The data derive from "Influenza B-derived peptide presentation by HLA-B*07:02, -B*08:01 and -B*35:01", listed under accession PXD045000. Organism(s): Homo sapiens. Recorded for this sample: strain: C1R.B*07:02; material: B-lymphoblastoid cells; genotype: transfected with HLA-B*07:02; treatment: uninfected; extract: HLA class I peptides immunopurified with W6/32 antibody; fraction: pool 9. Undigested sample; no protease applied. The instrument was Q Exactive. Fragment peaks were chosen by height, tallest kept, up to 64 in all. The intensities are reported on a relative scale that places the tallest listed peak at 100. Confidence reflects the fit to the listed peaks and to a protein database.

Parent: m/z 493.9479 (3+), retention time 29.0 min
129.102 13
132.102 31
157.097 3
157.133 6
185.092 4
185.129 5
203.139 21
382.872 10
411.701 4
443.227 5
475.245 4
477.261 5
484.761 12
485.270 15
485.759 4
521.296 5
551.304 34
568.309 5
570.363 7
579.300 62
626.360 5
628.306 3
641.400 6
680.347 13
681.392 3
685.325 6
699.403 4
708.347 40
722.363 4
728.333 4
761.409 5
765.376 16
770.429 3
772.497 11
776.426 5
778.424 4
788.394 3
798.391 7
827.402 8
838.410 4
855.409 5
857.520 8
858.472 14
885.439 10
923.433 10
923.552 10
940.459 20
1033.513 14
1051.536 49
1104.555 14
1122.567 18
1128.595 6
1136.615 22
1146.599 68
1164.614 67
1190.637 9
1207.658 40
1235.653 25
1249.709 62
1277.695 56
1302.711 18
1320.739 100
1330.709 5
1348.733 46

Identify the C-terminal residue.
Residue: leucine or isoleucine (L/I).

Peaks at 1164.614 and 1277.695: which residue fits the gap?
The residue matching the gap of 113.081 is leucine or isoleucine (L/I), residue mass 113.084.

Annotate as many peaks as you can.
y1+ 132.102, y2+ 203.139, y8+ 772.497, b2+ 185.092, b5+ 579.300, b6+ 708.347, b8++ 411.701, b9+ 923.433, b10+ 1051.536, b11+ 1164.614, b12+ 1277.695, b13+ 1348.733, y2-H2O+ 185.129, b10-H2O+ 1033.513, b11-H2O+ 1146.599, b13-H2O+ 1330.709, a2+ 157.097, a5+ 551.304, a6+ 680.347, a11+ 1136.615, a12+ 1249.709, a13+ 1320.739

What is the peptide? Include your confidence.
SPRTHEGGTKLLAL - almost certain

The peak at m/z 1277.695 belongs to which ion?
The ion observed at m/z 1277.695 is b12+. It represents the first 12 residues (SPRTHEGGTKLL), charge 1+.

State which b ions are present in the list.
b2, b5, b6, b8, b9, b10, b11, b12 and b13.

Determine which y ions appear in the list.
y1, y2 and y8.

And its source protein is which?
Fanconi anemia core complex-associated protein 100 (FAAP100, Q0VG06), residues 410 to 423.